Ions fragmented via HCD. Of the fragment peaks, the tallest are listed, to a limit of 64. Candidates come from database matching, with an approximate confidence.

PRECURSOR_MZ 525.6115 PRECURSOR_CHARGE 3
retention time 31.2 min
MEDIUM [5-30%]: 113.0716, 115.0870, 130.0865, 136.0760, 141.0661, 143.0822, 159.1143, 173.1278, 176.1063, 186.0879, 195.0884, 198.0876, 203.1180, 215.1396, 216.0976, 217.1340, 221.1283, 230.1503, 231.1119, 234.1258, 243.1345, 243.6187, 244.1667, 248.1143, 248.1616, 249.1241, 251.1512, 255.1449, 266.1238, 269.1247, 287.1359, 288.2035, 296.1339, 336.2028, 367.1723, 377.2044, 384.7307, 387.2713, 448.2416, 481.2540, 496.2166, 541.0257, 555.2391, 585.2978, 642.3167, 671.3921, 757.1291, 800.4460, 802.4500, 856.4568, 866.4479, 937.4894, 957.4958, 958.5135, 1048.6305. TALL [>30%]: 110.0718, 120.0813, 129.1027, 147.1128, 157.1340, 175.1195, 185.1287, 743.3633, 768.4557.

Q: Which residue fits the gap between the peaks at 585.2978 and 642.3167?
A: For a gap of 57.0189, the match is glycine (G), with residue mass 57.0215.

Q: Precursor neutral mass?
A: It comes to 1573.813 Da, via (m/z − 1.00728) × 3.

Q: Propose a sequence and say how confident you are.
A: LAANTFTITGHAETK
Estimated confidence: almost certain, 99%

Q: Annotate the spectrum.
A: 110.0718 immonium H, 115.0870 int(AA-CO), 120.0813 immonium F, 129.1027 y1-H2O, 130.0865 y1-NH3, 143.0822 int(AA), 147.1128 y1, 157.1340 a2, 185.1287 b2, 186.0879 int(AN), 195.0884 int(GH), 198.0876 int(NT-H2O), 215.1396 int(TI), 216.0976 int(NT), 221.1283 int(TF-CO), 230.1503 y2-H2O, 231.1119 int(TF-H2O), 248.1616 y2, 249.1241 int(TF), 266.1238 int(GHA), 269.1247 int(ANT-H2O), 287.1359 int(ANT), 296.1339 int(TGH), 367.1723 int(TGHA), 377.2044 y3, 448.2416 y4, 585.2978 y5, 642.3167 y6, 743.3633 y7, 856.4568 y8, 957.4958 y9

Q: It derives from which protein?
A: Transcription factor BTF3 (BTF3, P20290), residues 127 to 141.

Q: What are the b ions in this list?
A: b2.

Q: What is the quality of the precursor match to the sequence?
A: Taking 525.6106 as the calculated m/z, the error equals +1.7 ppm.

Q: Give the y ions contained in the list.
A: y1, y2, y3, y4, y5, y6, y7, y8 and y9.